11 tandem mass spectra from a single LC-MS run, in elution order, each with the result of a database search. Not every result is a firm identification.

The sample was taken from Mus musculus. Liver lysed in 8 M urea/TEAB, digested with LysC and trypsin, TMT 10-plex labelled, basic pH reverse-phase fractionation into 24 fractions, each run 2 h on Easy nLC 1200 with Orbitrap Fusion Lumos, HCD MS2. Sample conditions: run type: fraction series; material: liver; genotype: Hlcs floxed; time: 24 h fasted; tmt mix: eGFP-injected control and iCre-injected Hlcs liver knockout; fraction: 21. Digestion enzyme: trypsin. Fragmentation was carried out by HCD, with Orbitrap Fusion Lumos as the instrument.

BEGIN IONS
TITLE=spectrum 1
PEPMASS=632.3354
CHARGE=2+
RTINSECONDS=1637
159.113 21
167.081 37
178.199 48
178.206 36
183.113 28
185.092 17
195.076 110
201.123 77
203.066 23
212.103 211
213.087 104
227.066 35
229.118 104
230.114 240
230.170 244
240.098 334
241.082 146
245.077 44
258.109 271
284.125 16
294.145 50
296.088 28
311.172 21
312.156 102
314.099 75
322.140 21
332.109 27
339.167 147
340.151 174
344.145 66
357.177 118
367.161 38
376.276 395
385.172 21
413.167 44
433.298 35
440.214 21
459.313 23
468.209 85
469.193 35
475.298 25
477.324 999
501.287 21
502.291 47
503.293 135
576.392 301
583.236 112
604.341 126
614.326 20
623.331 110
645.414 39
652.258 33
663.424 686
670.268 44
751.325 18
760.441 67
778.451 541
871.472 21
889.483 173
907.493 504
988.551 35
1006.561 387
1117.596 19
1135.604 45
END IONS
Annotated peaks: 376.276 -> y1 +K(tmt) | 477.324 -> y2 +T | 576.392 -> y3 +V | 663.424 -> y4 +S | 778.451 -> y5 +D | 907.493 -> y6 +E | 1006.561 -> y7 +V | 1135.604 -> y8 +E | 258.109 -> b2 +QE | 357.177 -> b3 +V | 459.313 -> y2-H2O | 645.414 -> y4-H2O | 760.441 -> y5-H2O | 889.483 -> y6-H2O | 988.551 -> y7-H2O | 1117.596 -> y8-H2O | 240.098 -> b2-H2O | 241.082 -> b2-NH3 | 339.167 -> b3-H2O | 340.151 -> b3-NH3 | 468.209 -> b4-H2O | 469.193 -> b4-NH3 | 583.236 -> b5-H2O | 670.268 -> b6-H2O | 230.114 -> a2 | 623.331 -> precursor-H2O++ | 183.113 -> int. VT-H2O | 201.123 -> int. VT | 203.066 -> int. DS | 227.066 -> int. ED-H2O | 229.118 -> int. EV | 245.077 -> int. ED | 314.099 -> int. EDS-H2O | 332.109 -> int. EDS | 344.145 -> int. VED | 230.170 -> intact tag
First choice: QEVEDSVTK(tmt)
Match probability: 99%
Competing matches: none found
Calculated mass: 1262.6557 Da; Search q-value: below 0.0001; Source protein: GRIP and coiled-coil domain-containing protein 2 (Gcc2, Q8CHG3); Location: 103-111; Organism: Mus musculus

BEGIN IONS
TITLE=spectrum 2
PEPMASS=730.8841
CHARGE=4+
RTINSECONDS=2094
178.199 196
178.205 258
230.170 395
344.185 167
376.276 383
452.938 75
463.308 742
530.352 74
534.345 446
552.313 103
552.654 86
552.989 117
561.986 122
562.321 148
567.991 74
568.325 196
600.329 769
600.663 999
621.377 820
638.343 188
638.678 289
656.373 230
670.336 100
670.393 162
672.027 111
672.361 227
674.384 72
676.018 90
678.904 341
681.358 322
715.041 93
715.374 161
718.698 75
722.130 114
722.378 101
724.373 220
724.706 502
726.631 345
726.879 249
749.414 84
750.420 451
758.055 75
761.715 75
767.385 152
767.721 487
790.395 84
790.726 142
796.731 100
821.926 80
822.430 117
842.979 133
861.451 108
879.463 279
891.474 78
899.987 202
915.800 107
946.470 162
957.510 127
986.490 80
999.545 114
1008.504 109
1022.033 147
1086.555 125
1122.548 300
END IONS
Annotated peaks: 376.276 -> y1 +K(tmt) | 463.308 -> y2 +S | 534.345 -> y3 +A | 621.377 -> y4 +S | 750.420 -> y5 +E | 879.463 -> y6 +E | 1008.504 -> y7 +E | 1122.548 -> y8 +N | 344.185 -> b4++ | 999.545 -> b8 | 678.904 -> b9++ +K(tmt) | 452.938 -> b9+++ | 561.986 -> b12+++ +PTE | 899.987 -> b13++ +N(deam) | 600.329 -> b13+++ | 638.343 -> b14+++ +N | 681.358 -> b15+++ +E | 724.373 -> b16+++ +E | 767.385 -> b17+++ +E | 861.451 -> y6-H2O | 670.336 -> b4-NH3 | 670.393 -> b9-NH3++ | 891.474 -> b13-NH3++ | 726.631 -> precursor-NH3++++ | 230.170 -> intact tag | 562.321 -> b12+++ isotope | 600.663 -> b13+++ isotope | 638.678 -> b14+++ isotope | 724.706 -> b16+++ isotope | 726.879 -> precursor-NH3++++ isotope
First choice: (tmt)-ADRDAAAVK(tmt)PTEN(deam)NEEESASK(tmt)
Match probability: 85%
Competing matches: none found
Calculated mass: 2919.5030 Da; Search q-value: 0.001; Source protein: Eukaryotic translation initiation factor 5B (Eif5b, Q05D44); Location: 74-94; Organism: Mus musculus

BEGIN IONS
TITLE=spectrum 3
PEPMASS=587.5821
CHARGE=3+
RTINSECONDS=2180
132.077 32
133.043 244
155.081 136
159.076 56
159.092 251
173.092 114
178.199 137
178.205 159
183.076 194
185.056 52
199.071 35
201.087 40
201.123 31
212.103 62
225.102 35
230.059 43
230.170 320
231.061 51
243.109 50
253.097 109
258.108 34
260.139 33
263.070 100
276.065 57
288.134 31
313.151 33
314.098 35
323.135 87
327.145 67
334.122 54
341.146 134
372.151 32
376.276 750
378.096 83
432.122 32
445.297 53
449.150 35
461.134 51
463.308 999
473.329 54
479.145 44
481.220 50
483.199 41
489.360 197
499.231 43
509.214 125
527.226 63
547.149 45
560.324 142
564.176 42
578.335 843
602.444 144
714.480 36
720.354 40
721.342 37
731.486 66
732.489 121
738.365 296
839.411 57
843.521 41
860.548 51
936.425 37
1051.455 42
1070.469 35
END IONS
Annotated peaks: 376.276 -> y1 +K(tmt) | 463.308 -> y2 +S | 578.335 -> y3 +D | 738.365 -> y4 +C(cam) | 839.411 -> y5 +T | 201.087 -> b2 +EA | 258.108 -> b3 +G | 445.297 -> y2-H2O | 560.324 -> y3-H2O | 720.354 -> y4-H2O | 721.342 -> y4-NH3 | 936.425 -> y6-H2O | 1051.455 -> y7-H2O | 183.076 -> b2-H2O | 341.146 -> b4-H2O | 527.226 -> b5-H2O | 173.092 -> a2 | 159.076 -> int. GT | 231.061 -> int. DD | 260.139 -> int. TW-CO | 263.070 -> int. M(ox)D | 276.065 -> int. C(cam)D | 288.134 -> int. TW | 334.122 -> int. WM(ox) | 378.096 -> int. M(ox)DD | 449.150 -> int. WM(ox)D | 479.145 -> int. M(ox)DDT | 564.176 -> int. WM(ox)DD | 133.043 -> imm(C(cam)) | 159.092 -> imm(W) | 230.170 -> intact tag
First choice: EAGTWM(ox)DDTC(cam)DSK(tmt)
Match probability: 99%
Competing matches: none found
Calculated mass: 1759.7232 Da; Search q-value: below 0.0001; Source protein: Macrophage mannose receptor 1 (Mrc1, Q61830); Location: 1061-1073; Organism: Mus musculus

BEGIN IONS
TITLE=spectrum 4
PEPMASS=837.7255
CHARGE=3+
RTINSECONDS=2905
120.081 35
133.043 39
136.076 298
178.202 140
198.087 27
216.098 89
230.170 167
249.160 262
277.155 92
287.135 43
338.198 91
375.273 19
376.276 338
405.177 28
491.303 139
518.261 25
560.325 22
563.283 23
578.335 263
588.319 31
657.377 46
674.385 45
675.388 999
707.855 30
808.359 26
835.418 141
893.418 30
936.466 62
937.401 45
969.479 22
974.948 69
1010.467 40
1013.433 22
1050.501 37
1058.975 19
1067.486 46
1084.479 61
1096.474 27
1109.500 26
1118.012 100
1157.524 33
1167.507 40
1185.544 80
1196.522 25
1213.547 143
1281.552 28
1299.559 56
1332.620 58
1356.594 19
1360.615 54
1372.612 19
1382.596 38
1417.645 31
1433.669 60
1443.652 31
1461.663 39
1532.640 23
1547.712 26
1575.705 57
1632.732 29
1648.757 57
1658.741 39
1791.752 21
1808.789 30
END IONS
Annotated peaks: 376.276 -> y1 +K(tmt) | 491.303 -> y2 +D | 578.335 -> y3 +S | 675.388 -> y4 +P | 338.198 -> y4++ | 835.418 -> y5 +C(cam) | 936.466 -> y6 +T | 1050.501 -> y7 +N | 893.418 -> y13++ | 974.948 -> y14++ +Y | 1010.467 -> y15++ +A | 1067.486 -> y16++ +N | 1118.012 -> y17++ +T | 277.155 -> b2 +YL | 563.283 -> b5 +TNA | 969.479 -> b8 +YSR | 1213.547 -> b10 +DE | 1360.615 -> b11 +F | 1461.663 -> b12 +T | 1575.705 -> b13 +N | 560.325 -> y3-H2O | 657.377 -> y4-H2O | 1058.975 -> y16-NH3++ | 1109.500 -> y17-NH3++ | 1196.522 -> b10-NH3 | 1443.652 -> b12-H2O | 1658.741 -> b14-H2O | 249.160 -> a2 | 1332.620 -> a11 | 1433.669 -> a12 | 1547.712 -> a13 | 198.087 -> int. TN-H2O | 216.098 -> int. TN | 287.135 -> int. TNA | 120.081 -> imm(F) | 133.043 -> imm(C(cam)) | 136.076 -> imm(Y) | 230.170 -> intact tag
First choice: YLTNAYSRDEFTNTC(cam)PSDK(tmt)
Match probability: 99%
Competing matches: none found
Calculated mass: 2510.1587 Da; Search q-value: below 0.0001; Source protein: Chloride intracellular channel protein 4 (Clic4, Q9QYB1); Location: 220-238; Organism: Mus musculus

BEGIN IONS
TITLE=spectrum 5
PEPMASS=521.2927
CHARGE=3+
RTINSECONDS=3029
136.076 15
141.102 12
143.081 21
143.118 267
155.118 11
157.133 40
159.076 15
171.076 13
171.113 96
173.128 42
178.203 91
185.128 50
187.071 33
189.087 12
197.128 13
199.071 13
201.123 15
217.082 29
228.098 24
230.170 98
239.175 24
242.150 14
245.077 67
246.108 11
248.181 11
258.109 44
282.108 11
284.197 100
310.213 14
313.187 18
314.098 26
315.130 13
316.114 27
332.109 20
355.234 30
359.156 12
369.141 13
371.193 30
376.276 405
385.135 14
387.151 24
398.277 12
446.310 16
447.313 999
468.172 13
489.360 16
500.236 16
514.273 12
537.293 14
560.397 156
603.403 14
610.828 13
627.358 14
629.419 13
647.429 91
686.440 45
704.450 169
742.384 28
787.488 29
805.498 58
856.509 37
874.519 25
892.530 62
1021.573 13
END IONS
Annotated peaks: 376.276 -> y1 +K(tmt) | 447.313 -> y2 +A | 560.397 -> y3 +I | 647.429 -> y4 +S | 704.450 -> y5 +G | 805.498 -> y6 +T | 892.530 -> y7 +S | 1021.573 -> y8 +E | 171.113 -> b2 +GI | 284.197 -> b3 +L | 355.234 -> b4 +A | 629.419 -> y4-H2O | 686.440 -> y5-H2O | 787.488 -> y6-H2O | 874.519 -> y7-H2O | 143.118 -> a2 | 143.081 -> int. AA | 157.133 -> int. LA-CO | 159.076 -> int. TG | 171.076 -> int. ST-H2O | 173.128 -> int. SI-CO | 185.128 -> int. LA | 187.071 -> int. AD | 189.087 -> int. ST | 199.071 -> int. ES-H2O | 201.123 -> int. SI | 217.082 -> int. ES | 228.098 -> int. STG-H2O | 245.077 -> int. DE | 246.108 -> int. STG | 258.109 -> int. AAD | 314.098 -> int. DES-H2O | 316.114 -> int. ADE | 332.109 -> int. DES | 371.193 -> int. LAAD | 387.151 -> int. AADE | 230.170 -> intact tag
First choice: GILAADESTGSIAK(tmt)
Match probability: 99%
Competing matches: none found
Calculated mass: 1560.8562 Da; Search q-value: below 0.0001

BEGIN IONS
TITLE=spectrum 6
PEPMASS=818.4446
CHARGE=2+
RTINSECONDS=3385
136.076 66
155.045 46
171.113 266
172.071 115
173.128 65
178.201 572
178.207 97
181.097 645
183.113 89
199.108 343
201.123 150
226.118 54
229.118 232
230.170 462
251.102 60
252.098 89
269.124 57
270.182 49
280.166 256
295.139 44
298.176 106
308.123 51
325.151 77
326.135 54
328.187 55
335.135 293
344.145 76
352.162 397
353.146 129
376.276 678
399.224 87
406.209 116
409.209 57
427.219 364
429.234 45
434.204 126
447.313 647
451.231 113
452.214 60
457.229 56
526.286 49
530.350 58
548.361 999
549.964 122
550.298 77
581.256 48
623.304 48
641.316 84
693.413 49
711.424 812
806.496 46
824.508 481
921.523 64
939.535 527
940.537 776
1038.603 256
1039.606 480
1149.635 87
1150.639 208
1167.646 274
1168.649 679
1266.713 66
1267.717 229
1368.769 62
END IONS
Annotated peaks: 376.276 -> y1 +K(tmt) | 447.313 -> y2 +A | 548.361 -> y3 +T | 711.424 -> y4 +Y | 824.508 -> y5 +L | 939.535 -> y6 +D | 1038.603 -> y7 +V | 1167.646 -> y8 +E | 1266.713 -> y9 +V | 172.071 -> b2 +GN | 269.124 -> b3 +P | 530.350 -> y3-H2O | 693.413 -> y4-H2O | 806.496 -> y5-H2O | 921.523 -> y6-H2O | 1149.635 -> y8-H2O | 155.045 -> b2-NH3 | 252.098 -> b3-NH3 | 352.162 -> b4-H2O | 353.146 -> b4-NH3 | 451.231 -> b5-H2O | 452.214 -> b5-NH3 | 581.256 -> b6-NH3 | 171.113 -> int. PT-CO | 173.128 -> int. TV-CO | 181.097 -> int. PT-H2O | 183.113 -> int. TV-H2O | 199.108 -> int. PT | 201.123 -> int. TV | 229.118 -> int. VE | 280.166 -> int. PTV-H2O | 298.176 -> int. PTV | 326.135 -> int. EVD-H2O | 328.187 -> int. VEV | 344.145 -> int. EVD | 427.219 -> int. PTVE | 429.234 -> int. TVEV | 457.229 -> int. EVDL | 526.286 -> int. PTVEV | 641.316 -> int. PTVEVD | 136.076 -> imm(Y) | 230.170 -> intact tag
First choice: GNPTVEVDLYTAK(tmt)
Match probability: 99%
Competing matches: none found
Calculated mass: 1634.8718 Da; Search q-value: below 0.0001

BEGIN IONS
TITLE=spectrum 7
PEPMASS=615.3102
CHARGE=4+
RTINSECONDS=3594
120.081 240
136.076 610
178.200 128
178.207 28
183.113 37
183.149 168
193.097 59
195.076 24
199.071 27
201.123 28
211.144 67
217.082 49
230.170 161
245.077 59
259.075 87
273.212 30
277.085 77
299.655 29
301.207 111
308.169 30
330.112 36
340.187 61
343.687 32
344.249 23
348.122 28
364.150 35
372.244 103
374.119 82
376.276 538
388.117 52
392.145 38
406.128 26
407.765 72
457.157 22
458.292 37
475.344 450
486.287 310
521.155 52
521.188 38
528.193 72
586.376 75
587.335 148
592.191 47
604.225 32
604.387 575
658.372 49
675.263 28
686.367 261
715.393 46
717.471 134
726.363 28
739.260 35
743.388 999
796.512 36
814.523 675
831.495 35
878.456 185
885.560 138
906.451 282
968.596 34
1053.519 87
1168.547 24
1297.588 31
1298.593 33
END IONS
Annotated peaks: 376.276 -> y1 +K(tmt) | 475.344 -> y2 +V | 604.387 -> y3 +E | 717.471 -> y4 +I | 814.523 -> y5 +P | 407.765 -> y5++ | 885.560 -> y6 +A | 301.207 -> b1 +(tmt)-A | 372.244 -> b2 +A | 486.287 -> b3 +N | 686.367 -> b5 +EA | 743.388 -> b6 +G | 906.451 -> b7 +Y | 1053.519 -> b8 +F | 1168.547 -> b9 +N(deam) | 1297.588 -> b10 +E | 586.376 -> y3-H2O | 796.512 -> y5-H2O | 968.596 -> y7-CH4SO | 726.363 -> b6-NH3 | 273.212 -> a1 | 344.249 -> a2 | 458.292 -> a3 | 658.372 -> a5 | 715.393 -> a6 | 878.456 -> a7 | 183.149 -> int. PI-CO | 211.144 -> int. PI | 217.082 -> int. N(deam)E-CO | 245.077 -> int. N(deam)E | 259.075 -> int. EM(ox)-H2O | 277.085 -> int. EM(ox) | 330.112 -> int. EM(ox)A-H2O | 340.187 -> int. PIE | 348.122 -> int. EM(ox)A | 374.119 -> int. N(deam)EE | 388.117 -> int. EEM(ox)-H2O | 392.145 -> int. FN(deam)E | 406.128 -> int. EEM(ox) | 521.155 -> int. N(deam)EEM(ox) | 521.188 -> int. FN(deam)EE | 120.081 -> imm(F) | 136.076 -> imm(Y) | 230.170 -> intact tag | 1298.593 -> b10 isotope
First choice: (tmt)-AANEAGYFN(deam)EEM(ox)APIEVK(tmt)
Match probability: 99%
Competing matches: none found
Calculated mass: 2457.2139 Da; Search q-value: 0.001; Source protein: 3-ketoacyl-CoA thiolase, mitochondrial (Acaa2, Q8BWT1); Location: 192-209; Organism: Mus musculus

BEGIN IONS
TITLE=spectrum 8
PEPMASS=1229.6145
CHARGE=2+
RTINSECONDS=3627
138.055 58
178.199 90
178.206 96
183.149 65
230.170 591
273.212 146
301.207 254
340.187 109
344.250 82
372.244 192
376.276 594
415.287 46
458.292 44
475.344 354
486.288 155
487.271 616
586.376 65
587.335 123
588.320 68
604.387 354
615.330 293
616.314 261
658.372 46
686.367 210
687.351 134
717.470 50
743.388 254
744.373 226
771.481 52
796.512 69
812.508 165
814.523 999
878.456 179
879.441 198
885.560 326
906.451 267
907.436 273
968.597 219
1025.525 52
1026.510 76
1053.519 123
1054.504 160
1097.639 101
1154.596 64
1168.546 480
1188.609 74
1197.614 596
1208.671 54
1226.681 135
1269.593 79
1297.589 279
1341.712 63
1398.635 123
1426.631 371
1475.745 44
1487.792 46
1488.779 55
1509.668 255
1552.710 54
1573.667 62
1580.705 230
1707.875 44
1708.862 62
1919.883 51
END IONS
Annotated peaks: 376.276 -> y1 +K(tmt) | 475.344 -> y2 +V | 604.387 -> y3 +E | 717.470 -> y4 +I | 814.523 -> y5 +P | 885.560 -> y6 +A | 301.207 -> b1 +(tmt)-A | 372.244 -> b2 +A | 487.271 -> b3 +N(deam) | 616.314 -> b4 +E | 687.351 -> b5 +A | 744.373 -> b6 +G | 907.436 -> b7 +Y | 1054.504 -> b8 +F | 1168.546 -> b9 +N | 1297.589 -> b10 +E | 1426.631 -> b11 +E | 1573.667 -> b12 +M(ox) | 586.376 -> y3-H2O | 796.512 -> y5-H2O | 968.597 -> y7-CH4SO | 1097.639 -> y8-CH4SO | 1226.681 -> y9-CH4SO | 1487.792 -> y11-CH4SO | 1707.875 -> y13-CH4SO | 1509.668 -> b12-CH4SO | 1580.705 -> b13-CH4SO | 1919.883 -> b16-CH4SO | 273.212 -> a1 | 344.250 -> a2 | 588.320 -> a4 | 879.441 -> a7 | 1026.510 -> a8 | 1269.593 -> a10 | 1398.635 -> a11 | 1197.614 -> precursor-CH4SO++ | 340.187 -> int. PIE | 230.170 -> intact tag
First choice: (tmt)-AAN(deam)EAGYFNEEM(ox)APIEVK(tmt)
Match probability: 55%
Competing matches: (tmt)-AANEAGYFN(deam)EEM(ox)APIEVK(tmt), probability 40%
The doubt is over which residue is modified.
Source protein: 3-ketoacyl-CoA thiolase, mitochondrial (Acaa2, Q8BWT1); Location: 192-209; Organism: Mus musculus

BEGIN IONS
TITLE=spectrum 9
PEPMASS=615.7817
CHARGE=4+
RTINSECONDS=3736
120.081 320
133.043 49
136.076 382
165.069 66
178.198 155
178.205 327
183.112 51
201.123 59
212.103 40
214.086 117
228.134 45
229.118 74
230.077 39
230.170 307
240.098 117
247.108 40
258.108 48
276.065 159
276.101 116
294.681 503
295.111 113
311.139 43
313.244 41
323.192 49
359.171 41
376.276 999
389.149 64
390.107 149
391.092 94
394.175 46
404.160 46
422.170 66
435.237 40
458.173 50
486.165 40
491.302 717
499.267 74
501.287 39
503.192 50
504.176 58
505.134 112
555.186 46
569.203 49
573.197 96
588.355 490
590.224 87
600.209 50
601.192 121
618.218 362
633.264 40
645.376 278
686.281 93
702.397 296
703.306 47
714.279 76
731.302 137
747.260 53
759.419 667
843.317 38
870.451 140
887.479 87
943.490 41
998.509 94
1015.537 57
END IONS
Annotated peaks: 376.276 -> y1 +K(tmt) | 491.302 -> y2 +D | 588.355 -> y3 +P | 294.681 -> y3++ | 645.376 -> y4 +G | 323.192 -> y4++ | 702.397 -> y5 +G | 759.419 -> y6 +G | 887.479 -> y7 +Q | 1015.537 -> y8 +Q | 229.118 -> b2 +ID | 389.149 -> b3 +C(cam) | 504.176 -> b4 +D | 618.218 -> b5 +N | 731.302 -> b6 +L | 870.451 -> y7-NH3 | 435.237 -> y7-H2O++ | 998.509 -> y8-NH3 | 499.267 -> y8-H2O++ | 486.165 -> b4-H2O | 600.209 -> b5-H2O | 601.192 -> b5-NH3 | 714.279 -> b6-NH3 | 843.317 -> b7-NH3 | 201.123 -> a2 | 590.224 -> a5 | 703.306 -> a6 | 212.103 -> int. GGP | 228.134 -> int. NL | 230.077 -> int. DN | 240.098 -> int. EQ-H2O | 258.108 -> int. EQ | 276.065 -> int. DC(cam) | 276.101 -> int. M(ox)Q | 295.111 -> int. FM(ox) | 311.139 -> int. YF | 390.107 -> int. C(cam)DN | 391.092 -> int. DC(cam)D | 404.160 -> int. M(ox)QQ | 458.173 -> int. YFM(ox) | 503.192 -> int. C(cam)DNL | 505.134 -> int. DC(cam)DN | 120.081 -> imm(F) | 133.043 -> imm(C(cam)) | 136.076 -> imm(Y) | 230.170 -> intact tag
First choice: IDC(cam)DNLEQYFM(ox)QQGGGPDK(tmt)
Match probability: 99%
Competing matches: none found
Calculated mass: 2459.0936 Da; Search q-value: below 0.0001; Source protein: ATP-dependent RNA helicase DDX1 (Ddx1, Q91VR5); Location: 517-535; Organism: Mus musculus

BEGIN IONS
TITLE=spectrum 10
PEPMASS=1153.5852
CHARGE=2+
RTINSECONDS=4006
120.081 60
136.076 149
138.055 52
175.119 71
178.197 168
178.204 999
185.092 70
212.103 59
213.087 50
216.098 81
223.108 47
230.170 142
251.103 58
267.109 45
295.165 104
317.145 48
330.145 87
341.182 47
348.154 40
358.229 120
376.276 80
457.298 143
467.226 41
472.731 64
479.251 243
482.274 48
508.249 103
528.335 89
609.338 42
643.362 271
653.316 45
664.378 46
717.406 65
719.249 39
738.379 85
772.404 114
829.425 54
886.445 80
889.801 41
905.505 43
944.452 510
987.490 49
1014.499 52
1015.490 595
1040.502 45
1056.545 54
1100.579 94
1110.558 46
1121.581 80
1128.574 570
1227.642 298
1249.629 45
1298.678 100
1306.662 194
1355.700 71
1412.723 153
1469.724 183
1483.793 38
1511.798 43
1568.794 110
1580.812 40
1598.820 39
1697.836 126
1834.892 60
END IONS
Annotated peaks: 295.165 -> y2 +YL | 479.251 -> y4 +PS | 358.229 -> b1 +(tmt)-Q | 457.298 -> b2 +V | 528.335 -> b3 +A | 643.362 -> b4 +D | 772.404 -> b5 +E | 829.425 -> b6 +G | 944.452 -> b7 +D | 1015.490 -> b8 +A | 1128.574 -> b9 +L | 1227.642 -> b10 +V | 1298.678 -> b11 +A | 1355.700 -> b12 +G | 1412.723 -> b13 +G | 1511.798 -> b14 +V | 1598.820 -> b15 +S | 1110.558 -> b9-H2O | 1580.812 -> b15-H2O | 987.490 -> a8 | 1100.579 -> a9 | 1483.793 -> a14 | 185.092 -> int. PS | 216.098 -> int. SQ | 223.108 -> int. SY-CO | 251.103 -> int. SY | 317.145 -> int. SQT | 330.145 -> int. PSY-H2O | 348.154 -> int. PSY | 136.076 -> imm(Y) | 230.170 -> intact tag
First choice: (tmt)-QVADEGDALVAGGVSQTPSYL
Match probability: 99%
Competing matches: none found
Calculated mass: 2305.1641 Da; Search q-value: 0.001; Peptide ends: one end was not made by the enzyme

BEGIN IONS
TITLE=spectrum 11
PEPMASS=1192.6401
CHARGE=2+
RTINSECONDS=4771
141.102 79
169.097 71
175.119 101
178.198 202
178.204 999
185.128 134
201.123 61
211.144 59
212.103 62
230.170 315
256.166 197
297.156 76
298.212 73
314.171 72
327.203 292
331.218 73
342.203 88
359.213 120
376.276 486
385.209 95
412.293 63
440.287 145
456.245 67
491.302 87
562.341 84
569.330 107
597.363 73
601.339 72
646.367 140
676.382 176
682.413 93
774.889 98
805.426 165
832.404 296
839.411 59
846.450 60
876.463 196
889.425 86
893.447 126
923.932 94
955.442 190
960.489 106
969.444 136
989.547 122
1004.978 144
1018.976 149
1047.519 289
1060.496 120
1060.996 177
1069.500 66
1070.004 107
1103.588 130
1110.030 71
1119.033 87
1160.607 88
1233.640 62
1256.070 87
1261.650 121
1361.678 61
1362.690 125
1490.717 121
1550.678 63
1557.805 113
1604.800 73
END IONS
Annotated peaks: 376.276 -> y1 +K(tmt) | 491.302 -> y2 +D | 562.341 -> y3 +A | 676.382 -> y4 +N | 805.426 -> y5 +E | 876.463 -> y6 +A | 989.547 -> y7 +L | 1103.588 -> y8 +N | 1361.678 -> y10 +EE | 1490.717 -> y11 +E | 185.128 -> b2 +IA | 298.212 -> b3 +I | 440.287 -> b5 +AA | 682.413 -> b7 +LE | 412.293 -> a5 | 256.166 -> int. AIA | 314.171 -> int. ALE | 327.203 -> int. AIAA | 342.203 -> int. LEV | 385.209 -> int. AALE | 230.170 -> intact tag
First choice: IAIAALEVLEEENLAENADK(tmt)
Match probability: 99%
Competing matches: none found
Calculated mass: 2383.2685 Da; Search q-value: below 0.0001; Source protein: Ornithine aminotransferase, mitochondrial (Oat, P29758); Location: 332-351; Organism: Mus musculus